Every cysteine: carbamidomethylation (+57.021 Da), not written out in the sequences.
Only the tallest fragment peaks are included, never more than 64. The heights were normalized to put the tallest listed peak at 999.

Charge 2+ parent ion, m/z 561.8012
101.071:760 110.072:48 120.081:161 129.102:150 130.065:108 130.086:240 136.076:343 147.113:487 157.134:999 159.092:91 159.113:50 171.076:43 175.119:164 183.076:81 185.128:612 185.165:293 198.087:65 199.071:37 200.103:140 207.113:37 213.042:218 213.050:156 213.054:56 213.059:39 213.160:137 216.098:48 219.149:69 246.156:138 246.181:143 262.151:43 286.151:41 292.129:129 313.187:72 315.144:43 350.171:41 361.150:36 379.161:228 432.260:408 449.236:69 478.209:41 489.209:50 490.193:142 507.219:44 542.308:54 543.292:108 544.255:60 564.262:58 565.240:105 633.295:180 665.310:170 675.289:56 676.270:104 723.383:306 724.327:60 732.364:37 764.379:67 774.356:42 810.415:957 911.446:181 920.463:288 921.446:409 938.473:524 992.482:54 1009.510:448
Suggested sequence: LAQSYQWVK
Reliability: 99%
Modifications: none
Bond coverage: 7 of 8
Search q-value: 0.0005
Residues the ladder does not order: Y5-Q6
Peak labels:
101.071 760 Imm-Q
110.072 48 unassigned
120.081 161 unassigned
129.102 150 y1-H2O
130.065 108 unassigned
130.086 240 y1-NH3
136.076 343 Imm-Y
147.113 487 y1
157.134 999 a2
159.092 91 Imm-W
159.113 50 unassigned
171.076 43 unassigned
175.119 164 unassigned
183.076 81 unassigned
185.128 612 b2
185.165 293 unassigned
198.087 65 internal-QS-H2O
199.071 37 unassigned
200.103 140 internal-AQ
207.113 37 unassigned
213.042 218 unassigned
213.050 156 unassigned
213.054 56 unassigned
213.059 39 unassigned
213.160 137 unassigned
216.098 48 internal-QS
219.149 69 unassigned
246.156 138 unassigned
246.181 143 y2
262.151 43 unassigned
286.151 41 unassigned
292.129 129 internal-YQ
313.187 72 b3
315.144 43 internal-QW
350.171 41 unassigned
361.150 36 internal-QSY-H2O
379.161 228 internal-QSY
432.260 408 y3
449.236 69 unassigned
478.209 41 internal-YQW
489.209 50 unassigned
490.193 142 unassigned
507.219 44 internal-QSYQ
542.308 54 y4-H2O
543.292 108 y4-NH3
544.255 60 unassigned
564.262 58 unassigned
565.240 105 internal-SYQW
633.295 180 unassigned
665.310 170 unassigned
675.289 56 unassigned
676.270 104 unassigned
723.383 306 y5
724.327 60 unassigned
732.364 37 unassigned
764.379 67 unassigned
774.356 42 unassigned
810.415 957 y6
911.446 181 unassigned
920.463 288 y7-H2O
921.446 409 y7-NH3
938.473 524 y7
992.482 54 y8-NH3
1009.510 448 y8

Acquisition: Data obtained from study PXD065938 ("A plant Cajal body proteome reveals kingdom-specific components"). The sample originates from Nicotiana benthamiana. Sample conditions: material: leaf; extract: streptavidin-enriched biotinylated proteins; treatment: biotin labelling; method: Q Exactive HF, top7; pooled peak list. enzyme=trypsin. Fragments with a clear isotope pattern were recalculated as singly charged ions.